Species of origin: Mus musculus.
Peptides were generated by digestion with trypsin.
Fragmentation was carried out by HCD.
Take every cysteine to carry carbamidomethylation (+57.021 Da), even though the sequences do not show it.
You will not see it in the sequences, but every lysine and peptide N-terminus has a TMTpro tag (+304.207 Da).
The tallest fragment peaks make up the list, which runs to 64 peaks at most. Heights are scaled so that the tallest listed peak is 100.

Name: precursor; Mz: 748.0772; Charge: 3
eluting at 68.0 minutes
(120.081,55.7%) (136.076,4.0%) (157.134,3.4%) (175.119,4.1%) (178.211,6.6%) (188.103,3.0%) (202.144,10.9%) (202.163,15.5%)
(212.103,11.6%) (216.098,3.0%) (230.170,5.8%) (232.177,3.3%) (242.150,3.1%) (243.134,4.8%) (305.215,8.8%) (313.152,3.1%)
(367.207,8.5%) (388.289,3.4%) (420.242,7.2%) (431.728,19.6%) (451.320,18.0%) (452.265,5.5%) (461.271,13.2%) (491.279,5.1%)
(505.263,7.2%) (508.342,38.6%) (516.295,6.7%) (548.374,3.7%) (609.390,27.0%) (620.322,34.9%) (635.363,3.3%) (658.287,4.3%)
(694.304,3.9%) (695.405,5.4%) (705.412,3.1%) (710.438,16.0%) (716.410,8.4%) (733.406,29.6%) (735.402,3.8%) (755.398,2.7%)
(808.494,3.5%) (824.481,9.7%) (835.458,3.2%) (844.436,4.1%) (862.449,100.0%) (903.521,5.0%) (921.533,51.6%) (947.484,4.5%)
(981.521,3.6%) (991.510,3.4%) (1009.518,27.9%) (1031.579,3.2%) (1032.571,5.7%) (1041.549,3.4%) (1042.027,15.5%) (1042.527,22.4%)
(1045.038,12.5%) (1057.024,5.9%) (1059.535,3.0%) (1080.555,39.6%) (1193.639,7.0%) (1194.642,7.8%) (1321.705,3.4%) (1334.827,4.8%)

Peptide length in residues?
Number of residues: 15.

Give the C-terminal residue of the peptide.
K (lysine).

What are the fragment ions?
y1 = 451.320, y2 = 508.342, y3 = 609.390, y4 = 710.438, y5 = 824.481, y6 = 921.533, y6^2 = 461.271, b1 = 420.242, b2 = 491.279, b3 = 620.322, b4 = 733.406, b5 = 862.449, b6 = 1009.518, b7 = 1080.555, b8 = 1193.639, b9 = 1321.705, y6-H2O = 903.521, y6-H2O^2 = 452.265, y7-H2O = 1031.579, y7-NH3 = 1032.571, y7-H2O^2 = 516.295, b5-H2O = 844.436, b6-H2O = 991.510, a4 = 705.412, a6 = 981.521, internal NT-CO = 188.103, internal PN = 212.103, internal NT = 216.098, internal IQ = 242.150, internal EL = 243.134, internal PNT = 313.152, imm F = 120.081, whole tag = 305.215, b8 iso1 = 1194.642

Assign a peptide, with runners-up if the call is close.
DAELEFAIQPNTTGK
Confidence: confident, 99%
Not ruled out: none

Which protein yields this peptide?
Moesin (Msn, P26041), residues 13 to 27 (not unique: other genes encoding it, 2).